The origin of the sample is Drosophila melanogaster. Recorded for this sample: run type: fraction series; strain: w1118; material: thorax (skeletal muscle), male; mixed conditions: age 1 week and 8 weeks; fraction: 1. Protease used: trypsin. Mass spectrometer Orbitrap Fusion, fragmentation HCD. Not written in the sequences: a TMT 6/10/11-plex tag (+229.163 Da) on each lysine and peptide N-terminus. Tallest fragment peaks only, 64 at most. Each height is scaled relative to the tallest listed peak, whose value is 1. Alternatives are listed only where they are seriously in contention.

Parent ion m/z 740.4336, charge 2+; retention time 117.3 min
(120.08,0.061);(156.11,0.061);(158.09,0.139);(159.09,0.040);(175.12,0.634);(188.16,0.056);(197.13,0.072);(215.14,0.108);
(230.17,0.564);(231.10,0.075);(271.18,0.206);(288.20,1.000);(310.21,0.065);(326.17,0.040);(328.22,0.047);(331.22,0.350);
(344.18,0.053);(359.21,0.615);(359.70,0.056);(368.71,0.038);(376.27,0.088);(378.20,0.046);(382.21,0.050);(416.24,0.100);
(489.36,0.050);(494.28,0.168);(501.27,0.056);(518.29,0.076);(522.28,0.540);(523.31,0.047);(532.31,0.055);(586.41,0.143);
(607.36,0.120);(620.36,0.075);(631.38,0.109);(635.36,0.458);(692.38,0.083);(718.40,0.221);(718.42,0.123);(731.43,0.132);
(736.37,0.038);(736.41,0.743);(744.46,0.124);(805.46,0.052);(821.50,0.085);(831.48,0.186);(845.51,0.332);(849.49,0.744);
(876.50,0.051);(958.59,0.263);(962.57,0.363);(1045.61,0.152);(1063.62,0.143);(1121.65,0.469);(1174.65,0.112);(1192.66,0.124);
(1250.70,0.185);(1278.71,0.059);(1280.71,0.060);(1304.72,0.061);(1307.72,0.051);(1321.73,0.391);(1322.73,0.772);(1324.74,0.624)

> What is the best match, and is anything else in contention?
EYITLLTELR
Chance of being right: 0.99
Not ruled out: -

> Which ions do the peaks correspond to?
y1+ +R	175.12
y2+ +L	288.20
y4+ +TE	518.29
y5+ +L	631.38
y6+ +L	744.46
y7+ +T	845.51
y8+ +I	958.59
y9+ +Y	1121.65
b1+ +E	359.21
b2+ +Y	522.28
b3+ +I	635.36
b4+ +T	736.41
b5+ +L	849.49
b6+ +L	962.57
b7+ +T	1063.62
b8+ +E	1192.66
y1-NH3+	158.09
y2-NH3+	271.18
y4-NH3+	501.27
b4-H2O+	718.40
b5-H2O+	831.48
b7-H2O+	1045.61
b8-H2O+	1174.65
a1+	331.22
a2+	494.28
a3+	607.36
a5+	821.50
p-H2O++	731.43
IT-H2O internal	197.13
IT internal	215.14
TE internal	231.10
ITL-H2O internal	310.21
LTE-H2O internal	326.17
ITL internal	328.22
LTE internal	344.18
YIT internal	378.20
intact tag	230.17